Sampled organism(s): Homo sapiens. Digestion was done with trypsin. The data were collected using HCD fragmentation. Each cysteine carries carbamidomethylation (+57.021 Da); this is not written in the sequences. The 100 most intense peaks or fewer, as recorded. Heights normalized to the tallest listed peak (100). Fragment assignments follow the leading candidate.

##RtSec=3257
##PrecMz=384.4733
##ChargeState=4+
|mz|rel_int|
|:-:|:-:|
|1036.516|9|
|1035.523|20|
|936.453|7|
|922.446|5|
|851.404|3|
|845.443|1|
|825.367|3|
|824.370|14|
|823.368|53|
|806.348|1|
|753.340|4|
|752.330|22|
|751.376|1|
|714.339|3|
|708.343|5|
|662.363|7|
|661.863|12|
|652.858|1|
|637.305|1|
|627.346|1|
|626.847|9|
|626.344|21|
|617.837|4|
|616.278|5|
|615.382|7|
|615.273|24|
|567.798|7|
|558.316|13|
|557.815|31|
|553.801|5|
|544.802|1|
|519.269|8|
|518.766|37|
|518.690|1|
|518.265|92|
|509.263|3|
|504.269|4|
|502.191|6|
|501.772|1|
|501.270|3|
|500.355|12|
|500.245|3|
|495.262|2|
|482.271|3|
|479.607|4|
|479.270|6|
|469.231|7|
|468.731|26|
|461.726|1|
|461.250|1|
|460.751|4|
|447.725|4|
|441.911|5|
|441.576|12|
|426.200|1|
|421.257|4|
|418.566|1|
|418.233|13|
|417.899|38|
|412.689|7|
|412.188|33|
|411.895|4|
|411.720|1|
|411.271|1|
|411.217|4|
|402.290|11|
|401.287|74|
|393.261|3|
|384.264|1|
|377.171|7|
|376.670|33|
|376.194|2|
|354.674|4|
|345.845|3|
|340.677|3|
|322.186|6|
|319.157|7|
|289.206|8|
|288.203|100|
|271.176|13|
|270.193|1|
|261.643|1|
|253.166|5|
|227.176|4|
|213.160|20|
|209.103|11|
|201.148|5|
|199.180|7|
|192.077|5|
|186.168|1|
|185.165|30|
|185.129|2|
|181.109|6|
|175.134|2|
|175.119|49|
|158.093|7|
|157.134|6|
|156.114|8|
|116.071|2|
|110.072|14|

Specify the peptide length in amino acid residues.
The peptide has 13 residues.

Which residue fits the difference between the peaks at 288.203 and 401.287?
The separation is 113.084, consistent with leucine or isoleucine (L/I) at residue mass 113.084.

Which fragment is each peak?
175.119	y1
288.203	y2
401.287	y3
201.148	y3^2+
500.355	y4
615.382	y5
845.443	y7
501.270	y8^2+
557.815	y9^2+
626.344	y10^2+
417.899	y10^3+
661.863	y11^2+
441.576	y11^3+
479.270	y12^3+
213.160	b2
421.257	b4
460.751	b8^2+
1035.523	b9
518.265	b9^2+
345.845	b9^3+
567.798	b10^2+
158.093	y1-17
270.193	y2-18
271.176	y2-17
617.837	y10-17^2+
652.858	y11-18^2+
509.263	b9-18^2+
185.165	a2
393.261	a4
157.134	internal LA-28
181.109	internal AH-28
185.129	internal LA
199.180	internal II-28
209.103	internal AH
227.176	internal II
322.186	internal LAH
500.245	internal IRDD
502.191	internal RDDD
110.072	H immonium
186.168	a2 iso1
289.206	y2 iso1
402.290	y3 iso1
418.233	y10^3+ iso1
418.566	y10^3+ iso2
441.911	y11^3+ iso1
461.250	b8^2+ iso1
479.607	y12^3+ iso1
501.772	y8^2+ iso1
518.766	b9^2+ iso1
519.269	b9^2+ iso2
558.316	y9^2+ iso1
626.847	y10^2+ iso1
627.346	y10^2+ iso2
662.363	y11^2+ iso1

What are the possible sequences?
1. VLAHIRDDDVIIR, 0.99